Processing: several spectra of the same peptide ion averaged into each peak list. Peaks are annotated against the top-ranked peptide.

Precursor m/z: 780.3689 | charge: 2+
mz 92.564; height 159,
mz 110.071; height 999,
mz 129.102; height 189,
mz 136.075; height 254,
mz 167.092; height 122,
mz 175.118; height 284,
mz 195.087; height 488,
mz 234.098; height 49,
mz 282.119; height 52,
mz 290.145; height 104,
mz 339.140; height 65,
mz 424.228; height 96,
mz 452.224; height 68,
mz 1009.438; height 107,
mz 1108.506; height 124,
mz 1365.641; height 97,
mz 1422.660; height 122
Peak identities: Imm-H = 110.07, b2 = 195.09, y1 = 175.12, y9 = 1108.51, a2 = 167.09, y13 = 1422.66, y8 = 1009.44, y2 = 290.15, y12 = 1365.64, a5 = 424.23, b5 = 452.22, b4 = 339.14, b3 = 282.12
ID: HGSGIVC(+57.02)LCITEDR [near certain]
Modified residues: carbamidomethylation on C7; Molecular formula: C63H106N20O22S2; Source protein: 3,4-dihydroxy-2-butanone 4-phosphate synthase (ribB, P0A7J0); Residues: 61-74; Residues the ladder does not order: C7-E12

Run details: Source organism: Escherichia coli. Dissociation method: HCD.